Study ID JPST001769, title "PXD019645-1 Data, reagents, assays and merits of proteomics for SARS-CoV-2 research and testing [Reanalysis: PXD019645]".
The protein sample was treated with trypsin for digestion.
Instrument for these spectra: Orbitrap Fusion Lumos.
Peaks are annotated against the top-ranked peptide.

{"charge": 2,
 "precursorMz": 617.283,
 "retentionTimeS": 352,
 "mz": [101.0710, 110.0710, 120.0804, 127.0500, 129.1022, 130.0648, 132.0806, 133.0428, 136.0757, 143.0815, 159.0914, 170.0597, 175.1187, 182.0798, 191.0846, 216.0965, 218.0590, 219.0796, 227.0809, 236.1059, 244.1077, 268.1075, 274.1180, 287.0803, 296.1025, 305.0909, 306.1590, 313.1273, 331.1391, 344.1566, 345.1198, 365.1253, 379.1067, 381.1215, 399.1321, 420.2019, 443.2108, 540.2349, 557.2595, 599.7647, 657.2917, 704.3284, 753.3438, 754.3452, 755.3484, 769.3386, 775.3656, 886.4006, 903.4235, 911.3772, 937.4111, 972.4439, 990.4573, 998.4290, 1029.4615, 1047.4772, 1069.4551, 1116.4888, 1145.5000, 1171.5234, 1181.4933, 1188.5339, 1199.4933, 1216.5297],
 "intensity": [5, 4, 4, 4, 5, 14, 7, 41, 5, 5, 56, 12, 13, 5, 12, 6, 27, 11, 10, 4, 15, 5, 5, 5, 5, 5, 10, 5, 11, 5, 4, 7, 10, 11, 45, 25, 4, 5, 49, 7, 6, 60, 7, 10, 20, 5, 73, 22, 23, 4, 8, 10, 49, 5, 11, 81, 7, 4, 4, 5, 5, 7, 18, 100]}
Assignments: y1 175.1187, y2 306.1590, y3 420.2019, y4 557.2595, y5 704.3284, y6 775.3656, y7 903.4235, y8 990.4573, y9 1047.4772, b2 244.1077, b3 331.1391, y4-NH3 540.2349, y5-NH3 2+ 344.1566, y7-NH3 886.4006, y8-H2O 972.4439, y9-H2O 1029.4615, b3-H2O 313.1273, b8-NH3 911.3772, int(SQ) 216.0965, imm Q 101.0710, imm H 110.0710, imm F 120.0804, imm W 159.0914
Possible sequences:
- WGSQAFHNMR (confidence 0.99)
Modified residues: none
Chemical formula: C54H76N18O14S
Cleavages seen: 9 of 9
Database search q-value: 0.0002
Observed mass: 1232.551 Da
Residues the ladder does not order: none